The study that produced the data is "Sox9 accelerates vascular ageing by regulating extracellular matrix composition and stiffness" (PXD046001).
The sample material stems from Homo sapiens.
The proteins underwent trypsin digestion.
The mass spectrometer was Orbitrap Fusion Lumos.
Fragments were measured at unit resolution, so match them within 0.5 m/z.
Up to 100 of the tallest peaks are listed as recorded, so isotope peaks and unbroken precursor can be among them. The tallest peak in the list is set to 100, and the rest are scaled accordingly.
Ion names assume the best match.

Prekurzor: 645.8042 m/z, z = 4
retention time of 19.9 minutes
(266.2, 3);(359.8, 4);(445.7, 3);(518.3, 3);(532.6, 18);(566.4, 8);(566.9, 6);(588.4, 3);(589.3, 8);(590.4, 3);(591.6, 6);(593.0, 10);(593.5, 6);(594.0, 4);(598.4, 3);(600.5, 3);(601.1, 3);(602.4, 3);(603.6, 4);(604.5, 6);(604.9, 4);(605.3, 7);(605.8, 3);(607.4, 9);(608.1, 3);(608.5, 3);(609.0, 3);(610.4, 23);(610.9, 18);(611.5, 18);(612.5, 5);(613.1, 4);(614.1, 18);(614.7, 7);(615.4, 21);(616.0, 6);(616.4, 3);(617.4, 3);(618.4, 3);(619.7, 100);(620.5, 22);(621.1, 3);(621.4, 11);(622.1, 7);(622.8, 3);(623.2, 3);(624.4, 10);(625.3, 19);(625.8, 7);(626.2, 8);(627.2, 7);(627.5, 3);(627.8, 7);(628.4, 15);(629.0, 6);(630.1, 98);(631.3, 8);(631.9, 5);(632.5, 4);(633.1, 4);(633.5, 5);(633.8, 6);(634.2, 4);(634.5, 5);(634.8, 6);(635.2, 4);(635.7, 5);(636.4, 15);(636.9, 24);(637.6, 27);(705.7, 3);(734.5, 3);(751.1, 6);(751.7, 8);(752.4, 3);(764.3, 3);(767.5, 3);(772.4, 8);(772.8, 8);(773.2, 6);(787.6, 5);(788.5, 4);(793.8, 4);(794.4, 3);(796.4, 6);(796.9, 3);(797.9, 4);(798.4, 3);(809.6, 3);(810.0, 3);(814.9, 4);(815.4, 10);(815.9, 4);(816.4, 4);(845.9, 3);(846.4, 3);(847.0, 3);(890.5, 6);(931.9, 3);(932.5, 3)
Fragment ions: y4 at 518.3, y5 at 589.3, y8 at 890.5, b5 at 610.4, b11++ at 614.1, y7-H2O at 815.4, y5 isotope at 590.4
Best match: (cam)-HQGVMVGM(ox)GQKDSYVGDEAQSKR - 40%; else HQGVM(cam)VGM(ox)GQKDSYVGDEAQSKR - 10%; else H(cam)QGVMVGM(ox)GQKDSYVGDEAQSKR - 10%; else HQGVMVGM(ox)GQKD(cam)SYVGDEAQSKR - 5%
Same sequence; the site is what is uncertain.
Precursor neutral mass: 2579.188 Da